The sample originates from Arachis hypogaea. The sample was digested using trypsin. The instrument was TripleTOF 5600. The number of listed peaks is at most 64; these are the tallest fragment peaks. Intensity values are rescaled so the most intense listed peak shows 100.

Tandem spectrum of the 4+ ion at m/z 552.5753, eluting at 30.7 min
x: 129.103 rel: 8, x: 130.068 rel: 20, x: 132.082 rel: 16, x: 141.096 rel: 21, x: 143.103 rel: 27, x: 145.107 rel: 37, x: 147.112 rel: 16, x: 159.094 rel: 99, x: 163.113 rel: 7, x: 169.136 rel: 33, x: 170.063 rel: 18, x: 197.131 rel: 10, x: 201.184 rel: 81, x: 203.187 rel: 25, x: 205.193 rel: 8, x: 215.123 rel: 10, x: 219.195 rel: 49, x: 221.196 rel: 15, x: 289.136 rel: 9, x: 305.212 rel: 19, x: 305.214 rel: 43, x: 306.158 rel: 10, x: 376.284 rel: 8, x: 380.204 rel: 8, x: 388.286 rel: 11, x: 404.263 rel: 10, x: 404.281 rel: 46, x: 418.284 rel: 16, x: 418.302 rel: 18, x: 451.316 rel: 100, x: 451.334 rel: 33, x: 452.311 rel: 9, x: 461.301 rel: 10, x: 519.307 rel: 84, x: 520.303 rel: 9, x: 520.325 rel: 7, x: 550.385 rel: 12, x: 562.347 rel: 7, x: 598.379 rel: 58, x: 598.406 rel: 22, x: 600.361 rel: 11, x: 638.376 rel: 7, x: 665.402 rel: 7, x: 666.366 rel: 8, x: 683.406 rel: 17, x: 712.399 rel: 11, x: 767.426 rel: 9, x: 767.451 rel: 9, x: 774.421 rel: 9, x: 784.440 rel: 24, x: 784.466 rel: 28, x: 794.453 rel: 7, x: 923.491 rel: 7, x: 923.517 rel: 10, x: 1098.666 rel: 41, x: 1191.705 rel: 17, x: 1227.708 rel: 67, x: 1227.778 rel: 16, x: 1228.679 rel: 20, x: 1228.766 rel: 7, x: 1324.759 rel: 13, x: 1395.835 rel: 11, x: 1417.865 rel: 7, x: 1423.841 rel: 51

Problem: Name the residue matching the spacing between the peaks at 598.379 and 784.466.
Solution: The gap is 186.087, which matches tryptophan (W), residue mass 186.079.

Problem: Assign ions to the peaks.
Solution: 451.32 [y1], 598.38 [y2], 784.47 [y3], 404.28 [b1], 519.31 [b2], 666.37 [b3], 1098.67 [b4], 1227.71 [b5], 1324.76 [b6], 1423.84 [b7], 767.45 [y3-NH3], 376.28 [a1], 638.38 [a3], 1395.84 [a7], 562.35 [K(+304.21)E internal], 159.09 [immonium W], 305.21 [whole tag]

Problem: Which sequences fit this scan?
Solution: (+304.21)-VDFK(+304.21)EPVWFK(+304.21)
Estimated confidence: 0.99